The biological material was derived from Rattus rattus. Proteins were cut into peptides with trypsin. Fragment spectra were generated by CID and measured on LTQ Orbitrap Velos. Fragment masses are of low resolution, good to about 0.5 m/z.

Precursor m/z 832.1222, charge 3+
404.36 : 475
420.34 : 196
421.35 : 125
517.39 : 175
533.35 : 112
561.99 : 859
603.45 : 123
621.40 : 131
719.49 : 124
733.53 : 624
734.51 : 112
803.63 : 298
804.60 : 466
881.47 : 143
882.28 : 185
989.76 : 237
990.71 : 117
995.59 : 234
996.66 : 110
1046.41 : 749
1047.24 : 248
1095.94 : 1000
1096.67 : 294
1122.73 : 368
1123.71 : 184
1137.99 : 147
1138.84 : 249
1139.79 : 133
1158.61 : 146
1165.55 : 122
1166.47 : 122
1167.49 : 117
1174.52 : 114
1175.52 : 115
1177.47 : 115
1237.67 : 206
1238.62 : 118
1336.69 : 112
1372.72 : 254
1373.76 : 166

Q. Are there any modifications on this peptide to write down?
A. Yes, it bears an iTRAQ 8-plex tag on the N-terminus and an iTRAQ 8-plex tag on K16.

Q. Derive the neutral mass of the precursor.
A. The expression (m/z − 1.00728) × 3 evaluates to 2493.345 Da.

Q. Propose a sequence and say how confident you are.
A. [+304.2054]-VITDVYYVDGTEVERK[+304.2054] (0.99)

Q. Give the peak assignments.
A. y6²⁺ at 533.35, y7 at 1122.73, y7²⁺ at 561.99, y8 at 1237.67, y9 at 1336.69, y12²⁺ at 881.47, y14²⁺ at 989.76, y15²⁺ at 1046.41, b1 at 404.36, b2 at 517.39, b4 at 733.53, b6 at 995.59, b7 at 1158.61, b9 at 1372.72, y3-NH3 at 719.49, b4 isotope at 734.51, b6 isotope at 996.66, y7 isotope at 1123.71, y8 isotope at 1238.62, b9 isotope at 1373.76

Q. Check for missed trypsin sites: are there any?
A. Yes; the enzyme missed 1, after R15.